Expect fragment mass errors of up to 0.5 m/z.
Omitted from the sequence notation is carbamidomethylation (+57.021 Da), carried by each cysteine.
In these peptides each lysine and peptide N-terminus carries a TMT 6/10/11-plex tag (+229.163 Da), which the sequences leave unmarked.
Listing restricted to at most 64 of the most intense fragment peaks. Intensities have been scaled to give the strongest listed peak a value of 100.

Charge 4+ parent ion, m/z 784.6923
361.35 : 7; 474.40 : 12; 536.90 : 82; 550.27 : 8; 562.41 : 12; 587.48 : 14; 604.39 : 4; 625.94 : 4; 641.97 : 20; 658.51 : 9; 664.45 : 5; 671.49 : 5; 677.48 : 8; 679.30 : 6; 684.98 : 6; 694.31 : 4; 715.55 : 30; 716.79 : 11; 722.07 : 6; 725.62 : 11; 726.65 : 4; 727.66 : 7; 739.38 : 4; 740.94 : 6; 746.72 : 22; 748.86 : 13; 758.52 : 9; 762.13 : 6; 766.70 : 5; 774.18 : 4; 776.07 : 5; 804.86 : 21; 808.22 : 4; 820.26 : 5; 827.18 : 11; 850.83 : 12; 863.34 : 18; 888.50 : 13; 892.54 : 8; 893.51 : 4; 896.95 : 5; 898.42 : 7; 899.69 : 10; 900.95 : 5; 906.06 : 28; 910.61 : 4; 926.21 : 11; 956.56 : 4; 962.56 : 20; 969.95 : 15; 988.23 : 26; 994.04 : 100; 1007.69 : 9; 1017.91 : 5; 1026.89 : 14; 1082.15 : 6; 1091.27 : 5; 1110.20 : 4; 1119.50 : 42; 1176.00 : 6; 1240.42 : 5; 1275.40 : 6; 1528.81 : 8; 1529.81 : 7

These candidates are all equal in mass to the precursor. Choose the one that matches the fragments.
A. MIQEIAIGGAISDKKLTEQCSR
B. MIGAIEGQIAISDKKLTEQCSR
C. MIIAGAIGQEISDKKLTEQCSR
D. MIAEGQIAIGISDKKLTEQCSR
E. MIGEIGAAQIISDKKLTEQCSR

MIIAGAIGQEISDKKLTEQCSR (C). Matched b and y ions per candidate: 18 for A, 19 for B, 32 for C, 19 for D and 19 for E.

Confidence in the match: high
Matched peaks:
m/z 361.35: b1
m/z 474.40: b2
m/z 550.27: y4
m/z 587.48: b3
m/z 625.94: y8²⁺
m/z 641.97: y12³⁺
m/z 658.51: b4
m/z 679.30: y5
m/z 684.98: y13³⁺
m/z 715.55: b5
m/z 727.66: y14³⁺
m/z 746.72: y15³⁺
m/z 748.86: b15³⁺
m/z 758.52: a6
m/z 804.86: y9²⁺
m/z 827.18: y18³⁺
m/z 850.83: y19³⁺
m/z 863.34: b18³⁺
m/z 888.50: y20³⁺
m/z 899.69: b7
m/z 926.21: y21³⁺
m/z 956.56: b8
m/z 988.23: b21³⁺
m/z 1026.89: y13²⁺
m/z 1110.20: y15-H2O²⁺
m/z 1119.50: y15²⁺
m/z 1176.00: y16²⁺
m/z 1275.40: y19²⁺
m/z 1528.81: b13
m/z 1529.81: b13+i